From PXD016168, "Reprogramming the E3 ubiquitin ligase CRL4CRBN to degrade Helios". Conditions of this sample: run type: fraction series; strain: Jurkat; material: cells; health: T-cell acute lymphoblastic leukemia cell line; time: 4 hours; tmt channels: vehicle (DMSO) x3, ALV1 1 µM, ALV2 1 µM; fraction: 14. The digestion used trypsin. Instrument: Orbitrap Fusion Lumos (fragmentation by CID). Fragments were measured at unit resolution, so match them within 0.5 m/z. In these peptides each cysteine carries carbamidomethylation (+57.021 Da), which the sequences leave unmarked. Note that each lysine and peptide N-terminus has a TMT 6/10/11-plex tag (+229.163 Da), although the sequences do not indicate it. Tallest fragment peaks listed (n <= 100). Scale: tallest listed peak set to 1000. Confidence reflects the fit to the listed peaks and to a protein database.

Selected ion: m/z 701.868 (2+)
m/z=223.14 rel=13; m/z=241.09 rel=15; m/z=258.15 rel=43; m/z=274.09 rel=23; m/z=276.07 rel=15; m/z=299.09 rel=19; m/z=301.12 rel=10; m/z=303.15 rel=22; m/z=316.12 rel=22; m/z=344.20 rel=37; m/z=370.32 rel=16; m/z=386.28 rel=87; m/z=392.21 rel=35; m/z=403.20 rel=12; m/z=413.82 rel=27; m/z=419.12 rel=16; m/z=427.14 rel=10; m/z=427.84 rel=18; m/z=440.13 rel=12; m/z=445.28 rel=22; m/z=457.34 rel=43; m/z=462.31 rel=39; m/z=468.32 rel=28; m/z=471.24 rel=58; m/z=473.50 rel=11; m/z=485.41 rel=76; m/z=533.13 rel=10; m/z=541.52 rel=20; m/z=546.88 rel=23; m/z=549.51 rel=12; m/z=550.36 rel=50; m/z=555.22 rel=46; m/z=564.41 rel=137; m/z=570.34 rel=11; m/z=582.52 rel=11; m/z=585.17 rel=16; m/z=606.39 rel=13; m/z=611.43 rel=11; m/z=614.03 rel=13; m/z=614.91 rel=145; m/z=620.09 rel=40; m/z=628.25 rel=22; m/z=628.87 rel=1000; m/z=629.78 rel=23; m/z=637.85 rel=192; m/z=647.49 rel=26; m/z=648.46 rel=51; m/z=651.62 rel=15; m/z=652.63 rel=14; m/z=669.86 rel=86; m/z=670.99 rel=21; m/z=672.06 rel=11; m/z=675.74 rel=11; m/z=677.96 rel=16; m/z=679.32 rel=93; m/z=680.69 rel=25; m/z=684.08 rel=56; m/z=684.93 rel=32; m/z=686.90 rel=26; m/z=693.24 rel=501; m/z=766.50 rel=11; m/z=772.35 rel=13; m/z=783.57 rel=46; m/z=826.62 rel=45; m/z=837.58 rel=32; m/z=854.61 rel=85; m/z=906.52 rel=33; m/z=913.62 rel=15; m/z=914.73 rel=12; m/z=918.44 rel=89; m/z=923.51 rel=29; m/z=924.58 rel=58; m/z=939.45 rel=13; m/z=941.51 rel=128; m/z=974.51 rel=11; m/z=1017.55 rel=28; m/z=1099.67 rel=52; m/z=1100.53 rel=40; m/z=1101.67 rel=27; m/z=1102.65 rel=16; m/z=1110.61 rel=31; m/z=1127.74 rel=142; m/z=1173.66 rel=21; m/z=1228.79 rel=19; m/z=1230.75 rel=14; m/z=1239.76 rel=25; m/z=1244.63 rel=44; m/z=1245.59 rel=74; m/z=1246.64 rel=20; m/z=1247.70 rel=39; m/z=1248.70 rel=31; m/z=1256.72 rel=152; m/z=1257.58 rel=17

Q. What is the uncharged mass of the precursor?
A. Computed: 1401.721 Da. Method: (m/z − 1.00728) × 2.

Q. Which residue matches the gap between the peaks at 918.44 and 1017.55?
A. They sit 99.11 apart, and that matches valine (V) (residue mass 99.07).

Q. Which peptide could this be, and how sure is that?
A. RVPSNASWEQ (99%)

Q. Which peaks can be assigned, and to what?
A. y3 462.31 | y8 918.44 | y9 1017.55 | b1 386.28 | b2 485.41 | b5 783.57 | b6 854.61 | b7 941.51 | b8 1127.74 | b9 1256.72 | b9 2+ 628.87 | y2-H2O 258.15 | y3-NH3 445.28 | b2-NH3 468.32 | b3-H2O 564.41 | b6-NH3 837.58 | b7-H2O 923.51 | b7-NH3 924.58 | b8-NH3 1110.61 | b9-NH3 1239.76 | a2 457.34 | a6 826.62 | a8 1099.67 | p-H2O 2+ 693.24 | b9 M+1 1257.58

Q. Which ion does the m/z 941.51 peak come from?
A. Ion b7 is the peak at m/z 941.51: the first 7 residues (RVPSNAS), charge 1+.

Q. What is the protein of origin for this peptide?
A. Pre-mRNA-processing factor 40 homolog A (PRPF40A, O75400), residues 408 to 417.

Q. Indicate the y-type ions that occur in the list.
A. y3, y8 and y9.